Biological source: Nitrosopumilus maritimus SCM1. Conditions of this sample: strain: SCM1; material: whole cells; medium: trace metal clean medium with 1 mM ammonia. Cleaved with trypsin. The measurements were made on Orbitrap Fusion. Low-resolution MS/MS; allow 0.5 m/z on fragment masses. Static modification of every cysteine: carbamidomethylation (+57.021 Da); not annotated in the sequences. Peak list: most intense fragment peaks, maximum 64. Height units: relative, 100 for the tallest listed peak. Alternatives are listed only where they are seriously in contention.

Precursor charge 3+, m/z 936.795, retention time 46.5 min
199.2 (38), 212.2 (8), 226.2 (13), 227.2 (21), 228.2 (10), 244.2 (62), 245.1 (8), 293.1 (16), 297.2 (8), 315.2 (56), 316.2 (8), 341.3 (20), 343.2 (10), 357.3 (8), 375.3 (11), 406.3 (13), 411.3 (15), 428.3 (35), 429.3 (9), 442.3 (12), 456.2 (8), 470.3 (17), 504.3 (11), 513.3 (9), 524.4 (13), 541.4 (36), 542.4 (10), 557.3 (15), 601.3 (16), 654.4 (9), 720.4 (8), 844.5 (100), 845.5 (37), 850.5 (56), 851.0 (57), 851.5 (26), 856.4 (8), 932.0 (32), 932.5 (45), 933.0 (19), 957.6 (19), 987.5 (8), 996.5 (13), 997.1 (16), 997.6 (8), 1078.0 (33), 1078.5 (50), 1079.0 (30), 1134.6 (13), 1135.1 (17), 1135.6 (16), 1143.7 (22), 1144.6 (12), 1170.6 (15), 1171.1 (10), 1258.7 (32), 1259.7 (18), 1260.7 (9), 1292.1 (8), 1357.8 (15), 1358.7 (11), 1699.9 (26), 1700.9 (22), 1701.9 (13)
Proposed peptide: LINEAIYEYPNMVDWIPKDEMPK
Certainty: 99%
Monoisotopic mass: 2807.3550 Da
Bonds covered: 16 of 22
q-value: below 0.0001
From protein: Myo-inositol-1-phosphate synthase (Nmar_0649, A9A3B6)
Residues: 66-88
Organism: Nitrosopumilus maritimus
Measured neutral mass: 2807.363 Da
Fragment ions:
199.2 38 a2
212.2 8 ?
226.2 13 y2-H2O
227.2 21 b2
228.2 10 ?
244.2 62 y2
245.1 8 ?
293.1 16 ?
297.2 8 ?
315.2 56 ?
316.2 8 ?
341.3 20 b3
343.2 10 ?
357.3 8 y3-H2O
375.3 11 y3
406.3 13 ?
411.3 15 ?
428.3 35 ?
429.3 9 ?
442.3 12 a4
456.2 8 ?
470.3 17 b4
504.3 11 y4
513.3 9 a5
524.4 13 b5-NH3
541.4 36 b5
542.4 10 b5 M+1
557.3 15 ?
601.3 16 y5-H2O
654.4 9 b6
720.4 8 ?
844.5 100 y7
845.5 37 y7 M+1
850.5 56 y14^2
851.0 57 ?
851.5 26 ?
856.4 8 ?
932.0 32 y15^2
932.5 45 ?
933.0 19 ?
957.6 19 y8
987.5 8 y16-H2O^2
996.5 13 y16^2
997.1 16 ?
997.6 8 ?
1078.0 33 y17^2
1078.5 50 ?
1079.0 30 ?
1134.6 13 y18^2
1135.1 17 ?
1135.6 16 ?
1143.7 22 y9
1144.6 12 y9 M+1
1170.6 15 ?
1171.1 10 ?
1258.7 32 y10
1259.7 18 y10 M+1
1260.7 9 ?
1292.1 8 ?
1357.8 15 y11
1358.7 11 y11 M+1
1699.9 26 y14
1700.9 22 y14 M+1
1701.9 13 ?